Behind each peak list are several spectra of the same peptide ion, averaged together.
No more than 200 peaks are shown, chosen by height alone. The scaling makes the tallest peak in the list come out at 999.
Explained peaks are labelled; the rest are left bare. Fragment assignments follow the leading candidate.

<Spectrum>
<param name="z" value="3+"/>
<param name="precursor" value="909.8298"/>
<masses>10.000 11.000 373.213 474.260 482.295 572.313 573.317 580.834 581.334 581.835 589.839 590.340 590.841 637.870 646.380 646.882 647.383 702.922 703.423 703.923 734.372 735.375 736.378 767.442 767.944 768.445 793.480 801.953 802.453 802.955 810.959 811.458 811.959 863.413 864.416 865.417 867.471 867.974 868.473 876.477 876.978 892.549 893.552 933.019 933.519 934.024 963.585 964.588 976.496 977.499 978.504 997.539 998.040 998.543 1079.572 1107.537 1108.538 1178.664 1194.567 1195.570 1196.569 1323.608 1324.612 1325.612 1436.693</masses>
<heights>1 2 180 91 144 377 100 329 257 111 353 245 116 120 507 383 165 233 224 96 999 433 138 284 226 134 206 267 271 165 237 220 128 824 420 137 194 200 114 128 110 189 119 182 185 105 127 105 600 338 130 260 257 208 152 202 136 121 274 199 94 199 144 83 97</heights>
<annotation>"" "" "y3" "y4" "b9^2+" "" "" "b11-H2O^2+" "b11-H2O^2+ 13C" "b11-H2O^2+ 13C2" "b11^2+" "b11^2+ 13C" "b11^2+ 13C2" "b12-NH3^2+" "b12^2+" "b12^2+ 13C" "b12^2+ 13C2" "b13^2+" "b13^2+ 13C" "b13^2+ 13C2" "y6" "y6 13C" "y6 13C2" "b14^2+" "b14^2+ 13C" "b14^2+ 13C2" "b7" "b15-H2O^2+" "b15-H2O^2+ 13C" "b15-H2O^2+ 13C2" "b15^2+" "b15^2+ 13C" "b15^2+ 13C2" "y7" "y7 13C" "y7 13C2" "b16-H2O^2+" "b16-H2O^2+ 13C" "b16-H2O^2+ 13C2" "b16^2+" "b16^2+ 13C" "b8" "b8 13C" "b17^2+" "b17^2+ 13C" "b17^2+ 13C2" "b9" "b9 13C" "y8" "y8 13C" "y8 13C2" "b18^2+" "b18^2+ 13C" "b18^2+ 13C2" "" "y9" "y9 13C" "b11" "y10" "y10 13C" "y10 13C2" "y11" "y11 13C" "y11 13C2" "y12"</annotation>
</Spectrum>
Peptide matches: {"QLNKPVIVASQLLESMIEYPTPTR": "99%"}
Chemical formula: C122H203N31O37S; Monoisotopic mass: 2726.4677 Da; Order not shown by the fragments: Q1-I7, S10-Q11, Y19-P20, P22-R24

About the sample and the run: Organism(s): Zea mays. Fragment ions were generated by CID.